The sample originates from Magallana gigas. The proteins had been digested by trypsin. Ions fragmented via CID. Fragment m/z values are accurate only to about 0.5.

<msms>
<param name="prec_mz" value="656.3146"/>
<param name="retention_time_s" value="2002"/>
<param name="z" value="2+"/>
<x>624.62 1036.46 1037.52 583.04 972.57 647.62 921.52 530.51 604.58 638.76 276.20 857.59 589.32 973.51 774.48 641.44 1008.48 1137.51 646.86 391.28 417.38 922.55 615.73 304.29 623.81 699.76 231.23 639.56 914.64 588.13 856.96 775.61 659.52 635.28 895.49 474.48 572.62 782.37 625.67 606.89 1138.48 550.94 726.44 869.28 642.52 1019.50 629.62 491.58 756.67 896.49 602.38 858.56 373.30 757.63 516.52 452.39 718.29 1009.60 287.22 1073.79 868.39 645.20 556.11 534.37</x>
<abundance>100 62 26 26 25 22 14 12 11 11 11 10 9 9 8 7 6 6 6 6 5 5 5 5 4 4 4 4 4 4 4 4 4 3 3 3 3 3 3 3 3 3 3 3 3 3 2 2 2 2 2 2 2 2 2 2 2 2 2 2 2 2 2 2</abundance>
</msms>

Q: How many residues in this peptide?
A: Residues: 10.

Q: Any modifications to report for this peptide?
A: Yes. Modification list: oxidation on M4.

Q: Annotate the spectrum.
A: b2 at 276.20; y2 at 304.29; b3-H2O at 373.30; b3 at 391.28; y3 at 417.38; y4 at 530.51; y9(2+) at 583.04; b5-H2O at 635.28; y5-H2O at 641.44; prec-H2O(2+) at 647.62; y5 at 659.52; y6 at 774.48; y6 isotope at 775.61; b6 at 782.37; b7 at 895.49; b7 isotope at 896.49; y7 at 921.52; y7 isotope at 922.55; b8 at 1008.48; b8 isotope at 1009.60; y8-NH3 at 1019.50; y8 at 1036.46; y8 isotope at 1037.52; b9 at 1137.51; b9 isotope at 1138.48

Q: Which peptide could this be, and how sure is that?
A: FKDM[Oxidation]DELIER
Estimated confidence: 99%